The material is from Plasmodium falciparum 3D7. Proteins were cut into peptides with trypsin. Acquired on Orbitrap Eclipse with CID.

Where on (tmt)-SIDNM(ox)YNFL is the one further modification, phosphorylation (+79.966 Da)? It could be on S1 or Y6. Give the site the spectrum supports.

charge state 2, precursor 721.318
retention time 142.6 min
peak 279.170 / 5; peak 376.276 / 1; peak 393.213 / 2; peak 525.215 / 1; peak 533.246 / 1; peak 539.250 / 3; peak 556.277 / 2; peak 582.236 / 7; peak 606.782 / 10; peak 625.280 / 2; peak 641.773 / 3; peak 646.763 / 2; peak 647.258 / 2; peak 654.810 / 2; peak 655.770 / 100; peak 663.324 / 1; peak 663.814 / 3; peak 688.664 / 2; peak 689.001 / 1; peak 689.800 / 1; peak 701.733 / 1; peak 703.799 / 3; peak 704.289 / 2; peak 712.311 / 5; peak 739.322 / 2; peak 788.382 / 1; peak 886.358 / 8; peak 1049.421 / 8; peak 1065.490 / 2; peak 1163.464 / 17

When tested against y4+ at 556.277, b3+ at 625.280 and b5+ at 886.358, the placement at S1 holds and the placement at Y6 does not. With the modification at S1, the peptide reads (tmt)-S(ph)IDNM(ox)YNFL.

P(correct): 0.99
Matched peaks:
* 1163.464 = b7+
* 1049.421 = b6+
* 886.358 = b5+
* 279.170 = y2+
* 712.311 = p-H2O++
* 539.250 = y4-NH3+
* 556.277 = y4+
* 393.213 = y3+
* 1065.490 = b7-H3PO4+
* 625.280 = b3+
* 739.322 = b4+
* 788.382 = b5-H3PO4+